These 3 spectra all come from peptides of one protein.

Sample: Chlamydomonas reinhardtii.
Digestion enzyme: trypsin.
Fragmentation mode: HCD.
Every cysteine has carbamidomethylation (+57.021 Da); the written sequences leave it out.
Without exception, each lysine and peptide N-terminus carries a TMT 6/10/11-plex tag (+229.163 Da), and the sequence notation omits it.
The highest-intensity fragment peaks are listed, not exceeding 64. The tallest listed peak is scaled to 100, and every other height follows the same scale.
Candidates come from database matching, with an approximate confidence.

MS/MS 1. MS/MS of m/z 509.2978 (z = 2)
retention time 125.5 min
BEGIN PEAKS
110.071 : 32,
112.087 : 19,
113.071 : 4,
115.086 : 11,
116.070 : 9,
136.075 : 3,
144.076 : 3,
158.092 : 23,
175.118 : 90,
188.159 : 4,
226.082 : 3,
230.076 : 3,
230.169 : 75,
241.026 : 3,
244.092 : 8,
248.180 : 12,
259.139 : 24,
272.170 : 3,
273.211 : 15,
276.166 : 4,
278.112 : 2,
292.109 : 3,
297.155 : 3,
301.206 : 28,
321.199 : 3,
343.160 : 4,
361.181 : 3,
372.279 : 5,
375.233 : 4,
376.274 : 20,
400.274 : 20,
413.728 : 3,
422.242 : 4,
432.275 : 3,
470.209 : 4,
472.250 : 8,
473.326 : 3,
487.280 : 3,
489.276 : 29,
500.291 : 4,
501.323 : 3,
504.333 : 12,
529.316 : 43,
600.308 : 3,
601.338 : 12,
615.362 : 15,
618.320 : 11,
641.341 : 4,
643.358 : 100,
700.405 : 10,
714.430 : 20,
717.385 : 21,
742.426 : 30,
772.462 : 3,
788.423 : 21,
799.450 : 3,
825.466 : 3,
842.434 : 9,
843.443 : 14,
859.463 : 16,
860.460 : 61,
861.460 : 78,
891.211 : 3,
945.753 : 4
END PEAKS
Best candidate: AVENVTR
Estimated confidence: high
Peak assignments:
175.12	y1
276.17	y2
375.23	y3
489.28	y4
618.32	y5
717.39	y6
301.21	b1
400.27	b2
529.32	b3
643.36	b4
742.43	b5
158.09	y1-NH3
259.14	y2-NH3
472.25	y4-NH3
600.31	y5-H2O
825.47	b6-H2O
273.21	a1
372.28	a2
501.32	a3
615.36	a4
714.43	a5
500.29	p-H2O²⁺
226.08	int. EN-H2O
244.09	int. EN
343.16	int. VEN
112.09	R-NH3 immonium
230.17	tag ion

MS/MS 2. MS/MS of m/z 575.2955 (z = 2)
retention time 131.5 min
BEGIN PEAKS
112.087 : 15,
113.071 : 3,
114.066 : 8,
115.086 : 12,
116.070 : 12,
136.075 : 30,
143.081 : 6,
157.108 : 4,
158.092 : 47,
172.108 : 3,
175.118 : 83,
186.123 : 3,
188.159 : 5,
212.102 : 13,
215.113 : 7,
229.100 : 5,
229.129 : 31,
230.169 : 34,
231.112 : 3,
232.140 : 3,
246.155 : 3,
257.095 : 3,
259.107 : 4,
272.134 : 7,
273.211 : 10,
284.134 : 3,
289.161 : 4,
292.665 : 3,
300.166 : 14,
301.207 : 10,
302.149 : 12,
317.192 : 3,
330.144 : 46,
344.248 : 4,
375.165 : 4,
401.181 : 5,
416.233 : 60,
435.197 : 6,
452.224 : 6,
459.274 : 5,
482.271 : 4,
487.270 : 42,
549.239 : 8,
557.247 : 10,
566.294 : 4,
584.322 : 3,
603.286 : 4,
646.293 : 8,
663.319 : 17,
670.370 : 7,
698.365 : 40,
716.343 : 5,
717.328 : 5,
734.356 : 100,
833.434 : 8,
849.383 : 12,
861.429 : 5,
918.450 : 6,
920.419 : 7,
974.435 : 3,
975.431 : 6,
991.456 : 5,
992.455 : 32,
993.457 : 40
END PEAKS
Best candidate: ADAPNYGGR
Estimated confidence: high
Peak assignments:
175.12	y1
232.14	y2
289.16	y3
452.22	y4
663.32	y6
734.36	y7
849.38	y8
301.21	b1
416.23	b2
487.27	b3
584.32	b4
698.37	b5
861.43	b6
918.45	b7
157.11	y1-H2O
158.09	y1-NH3
215.11	y2-NH3
272.13	y3-NH3
435.20	y4-NH3
549.24	y5-NH3
646.29	y6-NH3
717.33	y7-NH3
273.21	a1
459.27	a3
670.37	a5
833.43	a6
566.29	p-H2O²⁺
212.10	int. PN
375.17	int. PNY
112.09	R-NH3 immonium
136.08	Y immonium
230.17	tag ion

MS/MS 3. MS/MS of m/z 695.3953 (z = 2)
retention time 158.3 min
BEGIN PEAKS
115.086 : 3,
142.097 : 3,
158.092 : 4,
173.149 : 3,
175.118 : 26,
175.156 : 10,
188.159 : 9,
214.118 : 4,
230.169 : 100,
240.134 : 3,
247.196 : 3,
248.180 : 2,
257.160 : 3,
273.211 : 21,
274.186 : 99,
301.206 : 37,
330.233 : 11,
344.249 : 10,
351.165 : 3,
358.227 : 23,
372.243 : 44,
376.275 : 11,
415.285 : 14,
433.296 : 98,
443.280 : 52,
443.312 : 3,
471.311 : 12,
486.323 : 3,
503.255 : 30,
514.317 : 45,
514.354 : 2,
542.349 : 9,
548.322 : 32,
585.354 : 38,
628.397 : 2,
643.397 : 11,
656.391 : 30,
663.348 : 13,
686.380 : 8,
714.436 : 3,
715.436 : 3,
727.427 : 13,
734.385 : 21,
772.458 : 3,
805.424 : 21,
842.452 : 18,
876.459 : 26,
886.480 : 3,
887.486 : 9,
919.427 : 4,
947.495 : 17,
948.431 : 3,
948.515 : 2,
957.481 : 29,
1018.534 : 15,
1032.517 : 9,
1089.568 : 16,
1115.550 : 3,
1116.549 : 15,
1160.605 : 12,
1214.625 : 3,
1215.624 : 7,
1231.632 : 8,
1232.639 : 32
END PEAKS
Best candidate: AAAAAAADDGK
Estimated confidence: fairly high
Peak assignments:
376.28	y1
433.30	y2
548.32	y3
663.35	y4
734.39	y5
805.42	y6
876.46	y7
947.50	y8
1018.53	y9
1089.57	y10
301.21	b1
372.24	b2
443.28	b3
514.32	b4
585.35	b5
656.39	b6
727.43	b7
842.45	b8
957.48	b9
273.21	a1
344.25	a2
415.29	a3
486.32	a4
628.40	a6
686.38	p-H2O²⁺
214.12	int. AAA
230.17	tag ion

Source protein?
Uncharacterized protein (CHLRE_09g395769v5, A0A2K3DEL0).